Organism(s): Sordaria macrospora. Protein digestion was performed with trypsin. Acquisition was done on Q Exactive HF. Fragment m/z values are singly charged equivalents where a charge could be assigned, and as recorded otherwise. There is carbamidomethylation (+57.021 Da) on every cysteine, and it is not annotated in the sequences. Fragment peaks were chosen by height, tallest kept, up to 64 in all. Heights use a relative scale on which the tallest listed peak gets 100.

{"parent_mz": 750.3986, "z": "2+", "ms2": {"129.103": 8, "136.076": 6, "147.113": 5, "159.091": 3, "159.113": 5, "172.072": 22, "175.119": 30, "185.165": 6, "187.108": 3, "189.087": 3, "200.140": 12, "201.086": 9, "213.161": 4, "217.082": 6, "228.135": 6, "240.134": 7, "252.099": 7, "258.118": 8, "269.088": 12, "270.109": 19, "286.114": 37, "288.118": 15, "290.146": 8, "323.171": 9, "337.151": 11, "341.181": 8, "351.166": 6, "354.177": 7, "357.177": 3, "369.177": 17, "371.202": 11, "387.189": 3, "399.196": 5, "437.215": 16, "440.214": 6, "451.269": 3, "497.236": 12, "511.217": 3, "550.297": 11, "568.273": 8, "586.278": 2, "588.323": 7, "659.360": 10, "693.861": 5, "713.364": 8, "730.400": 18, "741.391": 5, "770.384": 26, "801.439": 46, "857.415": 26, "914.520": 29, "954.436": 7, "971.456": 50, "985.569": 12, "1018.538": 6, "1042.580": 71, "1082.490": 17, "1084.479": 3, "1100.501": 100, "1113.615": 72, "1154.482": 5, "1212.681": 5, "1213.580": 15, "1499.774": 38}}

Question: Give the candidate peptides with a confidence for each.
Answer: EASVAGAIAAAHYIR (prob. 99%)

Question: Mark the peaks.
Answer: Y immonium 136.076; internal-SV-CO 159.113; y(1) 175.119; internal-SV 187.108; b(2) 201.086; internal-VAG 228.135; b(3)-H2O 270.109; b(3) 288.118; b(4)-H2O 369.177; b(4) 387.189; b(5)-H2O 440.214; y(3) 451.269; b(6)-H2O 497.236; b(7)-H2O 568.273; b(7) 586.278; y(4) 588.323; y(5) 659.360; y(6)-NH3 713.364; y(6) 730.400; prec-H2O²⁺ 741.391; y(7) 801.439; y(8) 914.520; y(9) 985.569; y(10) 1042.580; y(11) 1113.615; y(12) 1212.681

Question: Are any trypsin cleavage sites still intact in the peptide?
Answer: No site was missed.

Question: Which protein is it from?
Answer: Fructose-bisphosphate aldolase (SMACR_08213, A0A8S8ZDL3), residues 83 to 97.

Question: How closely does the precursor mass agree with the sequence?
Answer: The error is -4.4 ppm relative to the theoretical m/z of 750.4019.

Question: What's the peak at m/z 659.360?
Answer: At m/z 659.360 the ion is y(5), which denotes the last 5 residues (AHYIR), charge 1+.